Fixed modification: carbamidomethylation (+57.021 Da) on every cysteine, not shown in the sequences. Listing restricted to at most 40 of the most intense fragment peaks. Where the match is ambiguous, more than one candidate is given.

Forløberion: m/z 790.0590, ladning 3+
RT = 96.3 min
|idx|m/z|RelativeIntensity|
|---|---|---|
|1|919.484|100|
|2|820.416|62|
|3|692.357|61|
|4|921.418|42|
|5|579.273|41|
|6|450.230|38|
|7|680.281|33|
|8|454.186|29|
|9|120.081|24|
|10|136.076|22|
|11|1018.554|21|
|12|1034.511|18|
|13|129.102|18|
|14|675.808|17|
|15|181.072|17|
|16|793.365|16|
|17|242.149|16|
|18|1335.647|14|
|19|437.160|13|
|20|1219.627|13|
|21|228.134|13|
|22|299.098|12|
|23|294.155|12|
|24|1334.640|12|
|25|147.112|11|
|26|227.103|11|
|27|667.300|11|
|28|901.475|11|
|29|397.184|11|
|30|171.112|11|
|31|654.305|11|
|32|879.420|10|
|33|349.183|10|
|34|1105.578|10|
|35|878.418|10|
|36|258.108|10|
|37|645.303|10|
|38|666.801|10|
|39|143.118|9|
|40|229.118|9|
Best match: (carb)-HLCPELQIDNSVVQLETRSS
Chance of being right: 85%
Runners-up: nothing close
Modifications: carbamylation on the N-terminus
Calculated mass: 2367.1489 Da
Error: +2.7 ppm
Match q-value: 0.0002
Observed mass: 2367.155 Da
Ions assigned:
349.18	y3
450.23	y4
579.27	y5
692.36	y6
820.42	y7
919.48	y8
1018.55	y9
1105.58	y10
1219.63	y11
181.07	b1
294.16	b2
454.19	b3
680.28	b5
793.37	b6
397.18	b6^2
921.42	b7
1034.51	b8
675.81	b11^2
901.48	y8-H2O
666.80	b11-H2O^2
667.30	b11-NH3^2
227.10	int(PE)
228.13	int(VQ)
229.12	int(ID)
242.15	int(LQ)

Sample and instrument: Cleavage enzyme: trypsin. MS instrument: Orbitrap Exploris 480 | fragmentation: HCD.